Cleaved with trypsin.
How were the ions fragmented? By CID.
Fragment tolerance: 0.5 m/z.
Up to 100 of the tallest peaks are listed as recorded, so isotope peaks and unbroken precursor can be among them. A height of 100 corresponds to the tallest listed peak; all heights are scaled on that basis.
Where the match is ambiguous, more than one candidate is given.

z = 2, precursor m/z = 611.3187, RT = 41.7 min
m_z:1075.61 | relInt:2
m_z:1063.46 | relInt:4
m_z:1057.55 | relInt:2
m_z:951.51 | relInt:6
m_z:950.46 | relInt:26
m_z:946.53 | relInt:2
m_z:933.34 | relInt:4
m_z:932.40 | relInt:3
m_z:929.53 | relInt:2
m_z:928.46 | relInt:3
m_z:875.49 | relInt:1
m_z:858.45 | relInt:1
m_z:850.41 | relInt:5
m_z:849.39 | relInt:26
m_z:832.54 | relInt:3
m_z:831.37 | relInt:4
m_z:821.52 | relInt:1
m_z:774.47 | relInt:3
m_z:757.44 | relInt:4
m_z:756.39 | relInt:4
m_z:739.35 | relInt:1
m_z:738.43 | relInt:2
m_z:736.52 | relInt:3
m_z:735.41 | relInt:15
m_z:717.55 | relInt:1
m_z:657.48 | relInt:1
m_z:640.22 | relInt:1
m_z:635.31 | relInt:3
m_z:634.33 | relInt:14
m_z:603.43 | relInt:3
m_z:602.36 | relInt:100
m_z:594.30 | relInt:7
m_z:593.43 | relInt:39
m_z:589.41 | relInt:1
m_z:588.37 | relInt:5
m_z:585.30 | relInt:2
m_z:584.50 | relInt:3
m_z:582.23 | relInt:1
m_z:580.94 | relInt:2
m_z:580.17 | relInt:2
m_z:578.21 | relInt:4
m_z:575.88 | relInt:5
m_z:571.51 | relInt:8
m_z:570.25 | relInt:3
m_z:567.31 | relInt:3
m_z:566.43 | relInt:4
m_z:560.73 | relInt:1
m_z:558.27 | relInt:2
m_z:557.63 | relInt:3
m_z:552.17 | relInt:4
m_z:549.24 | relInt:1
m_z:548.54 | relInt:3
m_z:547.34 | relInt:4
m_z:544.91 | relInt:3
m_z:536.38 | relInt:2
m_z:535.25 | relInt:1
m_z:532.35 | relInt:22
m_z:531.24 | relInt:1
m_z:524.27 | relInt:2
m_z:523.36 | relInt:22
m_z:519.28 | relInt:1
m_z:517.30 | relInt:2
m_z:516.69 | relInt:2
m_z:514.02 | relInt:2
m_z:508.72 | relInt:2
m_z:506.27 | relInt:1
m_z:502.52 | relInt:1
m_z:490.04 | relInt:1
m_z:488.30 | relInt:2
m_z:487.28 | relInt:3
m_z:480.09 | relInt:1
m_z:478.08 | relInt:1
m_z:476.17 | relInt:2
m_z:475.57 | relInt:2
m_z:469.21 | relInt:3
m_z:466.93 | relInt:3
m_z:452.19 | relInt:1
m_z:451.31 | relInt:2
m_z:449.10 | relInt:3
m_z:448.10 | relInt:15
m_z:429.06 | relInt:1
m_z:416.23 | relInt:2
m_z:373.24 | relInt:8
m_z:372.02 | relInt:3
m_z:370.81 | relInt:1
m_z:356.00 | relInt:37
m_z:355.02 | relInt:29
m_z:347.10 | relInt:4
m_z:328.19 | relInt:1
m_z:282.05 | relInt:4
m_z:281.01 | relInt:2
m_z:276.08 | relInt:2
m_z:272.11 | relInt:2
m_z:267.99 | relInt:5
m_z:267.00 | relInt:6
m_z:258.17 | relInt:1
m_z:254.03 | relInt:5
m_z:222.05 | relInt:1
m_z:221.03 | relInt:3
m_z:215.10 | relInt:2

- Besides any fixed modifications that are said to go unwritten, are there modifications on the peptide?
  No, none to report.

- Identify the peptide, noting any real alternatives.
  1) ASLTNTSVTAEK, firm

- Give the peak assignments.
  602.36 is p-H2O^2 | 849.39 is y8 | 950.46 is y9 | 532.35 is y10^2 | 523.36 is y10-H2O^2 | 735.41 is y7 | 448.10 is y4 | 634.33 is y6 | 373.24 is b4 | 951.51 is y9 13C | 588.37 is b6 | 850.41 is y8 13C | 756.39 is b8-H2O | 831.37 is y8-H2O | 1063.46 is y10 | 547.34 is y5 | 347.10 is y3 | 487.28 is b5 | 570.25 is b6-H2O | 928.46 is b10-H2O | 469.21 is b5-H2O | 736.52 is y7 13C | 774.47 is b8 | 635.31 is y6 13C | 449.10 is y4 13C | 932.40 is y9-H2O | 1075.61 is b11 | 589.41 is b6 13C

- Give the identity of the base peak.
  That peak, m/z 602.36, is p-H2O^2: the whole peptide after loss of water.

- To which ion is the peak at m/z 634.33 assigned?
  Ion: y6. m/z: 634.33. Corresponds to the last 6 residues (SVTAEK), charge 1+.

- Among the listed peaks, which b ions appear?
  b4, b5, b6, b8 and b11.

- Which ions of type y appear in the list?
  y3, y4, y5, y6, y7, y8, y9 and y10.